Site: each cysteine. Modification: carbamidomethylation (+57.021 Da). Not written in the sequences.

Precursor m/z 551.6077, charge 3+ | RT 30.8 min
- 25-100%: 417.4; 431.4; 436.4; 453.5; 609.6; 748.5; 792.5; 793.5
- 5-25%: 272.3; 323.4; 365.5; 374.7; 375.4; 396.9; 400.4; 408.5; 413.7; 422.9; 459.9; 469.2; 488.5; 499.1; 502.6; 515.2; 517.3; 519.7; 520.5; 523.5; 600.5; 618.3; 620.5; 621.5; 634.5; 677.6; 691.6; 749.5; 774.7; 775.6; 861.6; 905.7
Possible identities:
- GHQIPSQIN(+0.98)GGYQPR	95%
Calculated mass: 1651.8067 Da
Precursor error: -3.3 ppm
Protein: SD02860p (teq, Q960G6)
Protein positions: 834-848
Observed mass: 1651.801 Da
Order not shown by the fragments: G1-Q3, P5-Q7, G10-Y12, P14-R15
Annotated peaks: 272.3: y2, 323.4: b3, 374.7: b7(2+), 396.9: y7(2+), 400.4: y3, 431.4: b8(2+), 436.4: b4, 453.5: y8(2+), 517.3: y9(2+) or b10(2+), 609.6: y11(2+), 620.5: y5 or b6, 677.6: y6, 691.6: b13(2+), 748.5: b7, 749.5: b7 M+1, 792.5: y7, 793.5: y7 M+1, 861.6: b8, 905.7: y8

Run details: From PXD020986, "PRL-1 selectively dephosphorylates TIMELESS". Sampled organism(s): Drosophila melanogaster. Experimental condition: strain: S2; material: cells, immunoprecipitated gel band. The peptides come from proteins digested with trypsin. Peptides were fragmented with CID and the spectra were recorded on LTQ Orbitrap Elite. Fragment m/z values are accurate only to about 0.5.